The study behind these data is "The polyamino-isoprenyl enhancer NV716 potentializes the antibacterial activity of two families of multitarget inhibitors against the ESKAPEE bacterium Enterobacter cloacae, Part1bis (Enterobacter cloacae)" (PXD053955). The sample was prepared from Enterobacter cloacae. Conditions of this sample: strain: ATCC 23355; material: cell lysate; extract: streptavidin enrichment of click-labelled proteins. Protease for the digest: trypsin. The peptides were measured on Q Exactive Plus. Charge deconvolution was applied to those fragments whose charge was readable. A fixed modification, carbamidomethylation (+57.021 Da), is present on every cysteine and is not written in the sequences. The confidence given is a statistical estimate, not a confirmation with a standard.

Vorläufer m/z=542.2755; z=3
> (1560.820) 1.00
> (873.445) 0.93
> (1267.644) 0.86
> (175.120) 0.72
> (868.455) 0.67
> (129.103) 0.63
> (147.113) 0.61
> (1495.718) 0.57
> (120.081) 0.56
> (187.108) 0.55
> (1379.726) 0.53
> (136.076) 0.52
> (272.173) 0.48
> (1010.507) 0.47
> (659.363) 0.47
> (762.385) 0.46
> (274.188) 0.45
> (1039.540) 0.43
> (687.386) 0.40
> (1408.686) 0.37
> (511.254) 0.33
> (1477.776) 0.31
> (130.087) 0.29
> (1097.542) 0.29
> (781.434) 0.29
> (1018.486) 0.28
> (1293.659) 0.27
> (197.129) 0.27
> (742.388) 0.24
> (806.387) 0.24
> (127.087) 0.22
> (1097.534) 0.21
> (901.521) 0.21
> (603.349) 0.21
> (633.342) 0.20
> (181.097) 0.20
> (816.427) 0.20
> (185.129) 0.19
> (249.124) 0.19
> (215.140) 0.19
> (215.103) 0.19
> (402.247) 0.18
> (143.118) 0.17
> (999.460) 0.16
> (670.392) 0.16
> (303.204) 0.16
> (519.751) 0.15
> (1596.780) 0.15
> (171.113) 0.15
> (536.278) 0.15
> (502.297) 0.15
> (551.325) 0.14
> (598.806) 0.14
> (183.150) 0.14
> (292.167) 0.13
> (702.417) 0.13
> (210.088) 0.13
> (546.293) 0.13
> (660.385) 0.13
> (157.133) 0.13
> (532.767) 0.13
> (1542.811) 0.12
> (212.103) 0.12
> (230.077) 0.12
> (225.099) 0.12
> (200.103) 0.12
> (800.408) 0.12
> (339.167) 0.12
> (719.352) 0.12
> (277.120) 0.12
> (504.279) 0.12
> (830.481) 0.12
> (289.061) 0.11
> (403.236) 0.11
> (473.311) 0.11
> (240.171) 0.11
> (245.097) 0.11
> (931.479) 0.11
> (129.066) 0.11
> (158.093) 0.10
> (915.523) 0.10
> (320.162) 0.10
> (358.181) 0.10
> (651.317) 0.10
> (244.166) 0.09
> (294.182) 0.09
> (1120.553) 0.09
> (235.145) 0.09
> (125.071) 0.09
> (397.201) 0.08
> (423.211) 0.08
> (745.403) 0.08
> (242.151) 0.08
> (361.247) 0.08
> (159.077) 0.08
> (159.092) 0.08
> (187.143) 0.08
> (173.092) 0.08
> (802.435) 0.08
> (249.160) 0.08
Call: M[Oxidation]PIAVSHGEGQVEVR
Confidence: secure, 99%
Runners-up: nothing close
Mods: oxidation on M1; Elemental formula: C68H113N21O23S; Monoisotopic mass: 1623.8039 Da; Precursor mass error: +0.5 ppm; Explained intensity: 25%; Cleavages seen: 13 of 14; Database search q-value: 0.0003; Residues whose order the peaks leave open: G10-Q11
Fragment assignments: y8 = 873.45 | y12 = 1267.64 | y1 = 175.12 | y9 = 1010.51 | y2 = 274.19 | y6 = 687.39 | y14 = 1477.78 | y10 = 1097.53 | b2-CH4SO = 181.10 | y7 = 816.43 | precursor-H2O^3 = 536.28 | y4 = 502.30 | y11^2 = 598.81 | y3 = 403.24 | b2 = 245.10 | y1-NH3 = 158.09 | b3 = 358.18 | b3-CH4SO = 294.18 | b8-CH4SO = 745.40